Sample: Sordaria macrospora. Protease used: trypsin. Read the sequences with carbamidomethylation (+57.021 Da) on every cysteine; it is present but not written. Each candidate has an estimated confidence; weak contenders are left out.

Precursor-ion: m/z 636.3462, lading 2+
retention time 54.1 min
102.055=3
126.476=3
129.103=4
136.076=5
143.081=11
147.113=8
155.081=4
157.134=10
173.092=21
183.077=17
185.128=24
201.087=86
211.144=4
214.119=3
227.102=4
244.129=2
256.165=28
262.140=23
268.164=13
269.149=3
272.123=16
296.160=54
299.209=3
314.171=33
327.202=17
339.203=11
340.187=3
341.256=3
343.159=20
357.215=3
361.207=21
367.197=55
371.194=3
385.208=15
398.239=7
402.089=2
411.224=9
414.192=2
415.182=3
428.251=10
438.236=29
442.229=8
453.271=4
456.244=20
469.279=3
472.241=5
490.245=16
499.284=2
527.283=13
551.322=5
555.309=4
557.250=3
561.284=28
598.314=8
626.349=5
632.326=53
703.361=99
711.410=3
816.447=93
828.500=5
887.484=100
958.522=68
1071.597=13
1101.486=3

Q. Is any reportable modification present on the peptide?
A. None to report.

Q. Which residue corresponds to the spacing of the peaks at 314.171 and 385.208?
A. Observed difference: 71.037. Matching residue: alanine (A). Residue mass: 71.037.

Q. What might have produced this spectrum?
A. EALAALAAAEVDK (high)

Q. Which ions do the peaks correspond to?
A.
- 887.484: y9
- 703.361: y7
- 816.447: y8
- 201.087: b2
- 958.522: y10
- 367.197: b4-H2O
- 296.160: b3-H2O
- 632.326: y6
- 314.171: b3
- 438.236: b5-H2O
- 561.284: y5
- 256.165: int(ALA)
- 185.128: int(AL)
- 262.140: y2
- 173.092: a2
- 361.207: y3
- 343.159: int(AAAE)
- 456.244: b5
- 183.077: b2-H2O
- 327.202: int(ALAA)
- 490.245: y4
- 272.123: int(AAE)
- 385.208: b4
- 1071.597: y11
- 143.081: int(AA)
- 157.134: int(AL-CO)
- 428.251: a5
- 147.113: y1
- 551.322: b6-H2O
- 472.241: y4-H2O
- 129.103: y1-H2O
- 415.182: int(AEVD)
- 102.055: a1
- 214.119: int(AAA)
- 711.410: b8
- 371.194: int(AAEV)
- 357.215: a4
- 244.129: y2-H2O

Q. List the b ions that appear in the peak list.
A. b2, b3, b4, b5 and b8.

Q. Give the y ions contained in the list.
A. y1, y2, y3, y4, y5, y6, y7, y8, y9, y10 and y11.